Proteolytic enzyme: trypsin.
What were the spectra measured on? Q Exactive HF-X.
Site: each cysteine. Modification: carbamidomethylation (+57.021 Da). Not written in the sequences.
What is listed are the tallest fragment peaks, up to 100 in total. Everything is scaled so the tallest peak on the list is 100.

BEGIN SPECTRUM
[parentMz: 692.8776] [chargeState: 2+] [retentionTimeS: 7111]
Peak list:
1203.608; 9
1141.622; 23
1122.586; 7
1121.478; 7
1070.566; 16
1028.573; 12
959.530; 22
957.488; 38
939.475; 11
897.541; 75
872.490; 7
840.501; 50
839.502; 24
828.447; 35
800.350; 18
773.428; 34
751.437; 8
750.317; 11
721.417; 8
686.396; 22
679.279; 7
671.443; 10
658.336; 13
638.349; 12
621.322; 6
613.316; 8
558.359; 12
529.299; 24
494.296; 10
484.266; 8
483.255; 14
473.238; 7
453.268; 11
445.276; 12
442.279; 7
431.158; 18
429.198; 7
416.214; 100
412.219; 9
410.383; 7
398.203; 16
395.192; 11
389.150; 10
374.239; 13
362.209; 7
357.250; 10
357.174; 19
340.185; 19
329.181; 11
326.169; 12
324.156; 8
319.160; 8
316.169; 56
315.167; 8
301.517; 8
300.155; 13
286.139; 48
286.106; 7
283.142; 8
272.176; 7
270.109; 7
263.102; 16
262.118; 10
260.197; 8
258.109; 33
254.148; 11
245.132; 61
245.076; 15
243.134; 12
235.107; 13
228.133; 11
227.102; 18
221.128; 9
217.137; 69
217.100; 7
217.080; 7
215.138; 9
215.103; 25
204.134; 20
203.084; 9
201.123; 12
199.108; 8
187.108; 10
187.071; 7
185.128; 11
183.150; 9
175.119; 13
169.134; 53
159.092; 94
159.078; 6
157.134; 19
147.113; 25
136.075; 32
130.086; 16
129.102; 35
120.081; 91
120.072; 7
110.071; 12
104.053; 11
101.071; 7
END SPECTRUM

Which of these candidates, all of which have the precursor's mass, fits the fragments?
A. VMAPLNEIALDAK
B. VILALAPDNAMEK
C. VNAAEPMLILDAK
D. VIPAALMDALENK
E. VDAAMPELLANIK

Answer: E

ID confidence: near certain
Peak identities:
* 104.053 = immonium M
* 129.102 = y(1)-H2O+
* 130.086 = y(1)-NH3+
* 147.113 = y(1)+
* 187.108 = a(2)+
* 215.103 = b(2)+
* 260.197 = y(2)+
* 286.139 = b(3)+
* 329.181 = a(4)+
* 357.174 = b(4)+
* 374.239 = y(3)+
* 445.276 = y(4)+
* 558.359 = y(5)+
* 671.443 = y(6)+
* 897.541 = y(8)+
* 1028.573 = y(9)+